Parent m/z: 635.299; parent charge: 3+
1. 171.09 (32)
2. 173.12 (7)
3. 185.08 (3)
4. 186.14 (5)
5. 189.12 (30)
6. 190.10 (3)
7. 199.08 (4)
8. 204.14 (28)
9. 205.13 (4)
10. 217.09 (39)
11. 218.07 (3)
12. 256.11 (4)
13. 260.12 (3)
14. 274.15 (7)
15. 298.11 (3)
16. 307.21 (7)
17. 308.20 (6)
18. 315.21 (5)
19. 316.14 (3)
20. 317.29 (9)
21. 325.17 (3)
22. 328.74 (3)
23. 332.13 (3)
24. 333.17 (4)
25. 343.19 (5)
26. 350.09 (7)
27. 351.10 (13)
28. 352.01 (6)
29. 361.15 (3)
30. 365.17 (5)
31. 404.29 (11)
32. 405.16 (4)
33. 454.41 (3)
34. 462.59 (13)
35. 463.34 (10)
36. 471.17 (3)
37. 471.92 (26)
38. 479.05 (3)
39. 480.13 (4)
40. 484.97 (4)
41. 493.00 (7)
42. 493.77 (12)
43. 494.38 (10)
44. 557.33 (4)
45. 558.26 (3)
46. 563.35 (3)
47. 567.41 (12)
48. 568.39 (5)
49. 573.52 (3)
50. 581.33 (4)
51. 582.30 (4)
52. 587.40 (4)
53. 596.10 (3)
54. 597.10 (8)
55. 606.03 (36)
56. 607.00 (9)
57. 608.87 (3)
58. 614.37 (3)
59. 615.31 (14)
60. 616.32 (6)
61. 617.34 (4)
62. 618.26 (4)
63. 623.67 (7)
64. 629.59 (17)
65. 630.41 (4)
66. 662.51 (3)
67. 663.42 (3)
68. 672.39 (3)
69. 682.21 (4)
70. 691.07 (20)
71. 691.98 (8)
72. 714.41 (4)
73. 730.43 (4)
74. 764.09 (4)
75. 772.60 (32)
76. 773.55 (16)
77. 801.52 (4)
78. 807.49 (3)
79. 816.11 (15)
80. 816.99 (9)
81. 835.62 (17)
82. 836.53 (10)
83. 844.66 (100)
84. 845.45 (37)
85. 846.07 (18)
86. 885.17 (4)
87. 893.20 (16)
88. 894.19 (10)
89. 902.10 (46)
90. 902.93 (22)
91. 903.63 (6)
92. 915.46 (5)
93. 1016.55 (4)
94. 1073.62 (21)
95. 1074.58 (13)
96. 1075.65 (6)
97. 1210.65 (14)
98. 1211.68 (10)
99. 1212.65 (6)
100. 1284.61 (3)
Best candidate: TDGSYGIHGTNSFYSIGK (firm)
Modified residues: none; Matched intensity: 51%; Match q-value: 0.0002; Protein match: ErfK/YbiS/YcfS/YnhG family protein (Ccel_2590, B8I6S6); Protein positions: 240-257; Taxon: Ruminiclostridium cellulolyticum; Precursor neutral mass: 1902.875 Da; Order not shown by the fragments: G17-K18
Ions assigned: y2 at 204.14, y3 at 317.29, y4 at 404.29, y5 at 567.41, y6 at 714.41, y7 at 801.52, y8 at 915.46, y9 at 1016.55, y10 at 1073.62, y11 at 1210.65, y11²⁺ at 606.03, y12²⁺ at 662.51, y13²⁺ at 691.07, y14²⁺ at 772.60, y15²⁺ at 816.11, y16²⁺ at 844.66, y17²⁺ at 902.10, b2 at 217.09, b3 at 274.15, b4 at 361.15, b6 at 581.33, y16-H2O²⁺ at 835.62, b2-H2O at 199.08, b3-H2O at 256.11, b4-H2O at 343.19, a2 at 189.12, parent-H2O³⁺ at 629.59, y4 iso1 at 405.16, y5 iso1 at 568.39, y10 iso1 at 1074.58, y11 iso1 at 1211.68

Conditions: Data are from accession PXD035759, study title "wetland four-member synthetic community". Sample conditions: organism: Ruminiclostridium cellulolyticum + Desulfovibrio vulgaris + Methanospirillum hungatei + Methanosaeta concilii; strain: H10 + Hildenborough + JF-1 + GP6; material: cells (quad-culture cell pellet); medium: modified VM medium with 10 g/L cellulose. The sample was digested using trypsin. Instrument and fragmentation method: LTQ Orbitrap Elite, HCD. Fragment m/z values are accurate only to about 0.5.